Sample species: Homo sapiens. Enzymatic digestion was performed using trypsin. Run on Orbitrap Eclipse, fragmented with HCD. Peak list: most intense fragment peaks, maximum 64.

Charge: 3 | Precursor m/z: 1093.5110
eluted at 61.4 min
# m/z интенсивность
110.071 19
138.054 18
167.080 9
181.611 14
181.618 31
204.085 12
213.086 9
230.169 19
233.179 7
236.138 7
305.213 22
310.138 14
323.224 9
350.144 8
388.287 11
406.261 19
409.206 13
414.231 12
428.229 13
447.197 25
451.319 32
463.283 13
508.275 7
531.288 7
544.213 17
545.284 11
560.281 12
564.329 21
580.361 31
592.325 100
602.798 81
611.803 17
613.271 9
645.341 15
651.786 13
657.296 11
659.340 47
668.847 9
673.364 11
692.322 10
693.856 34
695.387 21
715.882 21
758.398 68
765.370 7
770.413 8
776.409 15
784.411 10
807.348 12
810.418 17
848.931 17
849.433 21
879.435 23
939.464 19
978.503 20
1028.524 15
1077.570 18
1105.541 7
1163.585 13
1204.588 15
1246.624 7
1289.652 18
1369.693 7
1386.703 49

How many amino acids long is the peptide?
Its length is 23 residues.

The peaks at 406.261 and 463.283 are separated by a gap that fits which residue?
Between the peaks lies a gap of 57.022, matching glycine (G), for which the residue mass is 57.021.

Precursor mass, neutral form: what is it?
3277.511 Da [(m/z − 1.00728) × 3].

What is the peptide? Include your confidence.
  [TMTpro]-TGEPS[Phospho]PPHDILHEPPDVVS[Phospho]DDEK[TMTpro] (prob. 99%)

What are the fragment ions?
110.071 immonium H | 213.086 internal PD | 305.213 cleaved tag | 310.138 internal PPD | 350.144 internal PHD | 406.261 b1+ | 409.206 internal PPDV | 447.197 internal PPHD | 451.319 y1+ | 463.283 b2+ | 508.275 internal PPDVV | 545.284 b8-H3PO4++ | 560.281 internal PPHDI | 564.329 a3+ | 580.361 y2+ | 592.325 b3+ | 602.798 b9-H3PO4++ | 651.786 b9++ | 659.340 b10-H3PO4++ | 673.364 internal PPHDIL | 693.856 y10-H3PO4++ | 695.387 y3+ | 715.882 b11-H3PO4++ | 758.398 b5-H3PO4+ | 784.411 b12-H3PO4++ | 810.418 y4+ | 848.931 b13-H3PO4++ | 849.433 b13-H3PO4++ iso1 | 879.435 y5-H3PO4+ | 978.503 y6-H3PO4+ | 1077.570 y7-H3PO4+ | 1204.588 b9-H3PO4+ | 1289.652 y9-H3PO4+ | 1386.703 y10-H3PO4+

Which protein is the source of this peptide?
RalA-binding protein 1 (RALBP1, Q15311), residues 44 to 66.